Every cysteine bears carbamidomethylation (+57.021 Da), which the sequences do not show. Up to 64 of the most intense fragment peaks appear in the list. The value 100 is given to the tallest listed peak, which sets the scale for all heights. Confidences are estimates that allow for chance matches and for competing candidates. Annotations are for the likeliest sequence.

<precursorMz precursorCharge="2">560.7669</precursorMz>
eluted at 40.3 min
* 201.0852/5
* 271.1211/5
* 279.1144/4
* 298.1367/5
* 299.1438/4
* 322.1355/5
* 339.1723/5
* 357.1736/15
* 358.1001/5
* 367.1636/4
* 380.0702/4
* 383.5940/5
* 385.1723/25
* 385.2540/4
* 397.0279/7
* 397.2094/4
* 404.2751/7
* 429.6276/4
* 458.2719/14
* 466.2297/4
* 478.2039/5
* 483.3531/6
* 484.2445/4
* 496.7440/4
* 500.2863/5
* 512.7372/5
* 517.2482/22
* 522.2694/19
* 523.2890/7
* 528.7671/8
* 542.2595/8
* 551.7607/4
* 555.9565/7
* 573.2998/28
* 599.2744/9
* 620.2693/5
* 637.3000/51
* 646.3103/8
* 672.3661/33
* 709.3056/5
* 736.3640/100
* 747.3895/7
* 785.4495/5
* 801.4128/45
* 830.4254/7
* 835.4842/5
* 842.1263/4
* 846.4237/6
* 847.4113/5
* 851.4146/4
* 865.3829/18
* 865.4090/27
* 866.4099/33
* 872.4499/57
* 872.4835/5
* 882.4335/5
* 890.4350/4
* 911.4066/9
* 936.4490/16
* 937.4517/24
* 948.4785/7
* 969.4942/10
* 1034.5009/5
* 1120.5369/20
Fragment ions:
y4	522.2694
y5	637.3000
y6	736.3640
y7	865.4090
y8	936.4490
y9^2	517.2482
b4	385.1723
b5	484.2445
b6	599.2744
y4-CH4SO	458.2719
y5-CH4SO	573.2998
y5-NH3	620.2693
y6-CH4SO	672.3661
y7-CH4SO	801.4128
y7-H2O	847.4113
y8-CH4SO	872.4499
b4-H2O	367.1636
b5-H2O	466.2297
p-CH4SO^2	528.7671
p-H2O^2	551.7607
p	1120.5369
internal PAEV	397.2094
Call: SPAEVDIM(+15.99)SR (0.99)
Elemental formula: C45H77N13O18S
Precursor mass error: -3.4 ppm
Share of listed intensity explained: 63%
Bonds covered: 6 of 9
From protein: Uncharacterized peptidase C18A7.01 (SPBC18A7.01, Q9UUD8)
Location: 223-232
Order not shown by the fragments: I7-R10

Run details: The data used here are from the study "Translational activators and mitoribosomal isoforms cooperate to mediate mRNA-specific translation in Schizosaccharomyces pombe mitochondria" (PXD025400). Sample organism: Schizosaccharomyces pombe 927. Conditions of this sample: material: mitochondria; extract: anti-cMyc immunoprecipitate. The peptides result from digestion with trypsin. For these measurements the instrument was timsTOF Pro.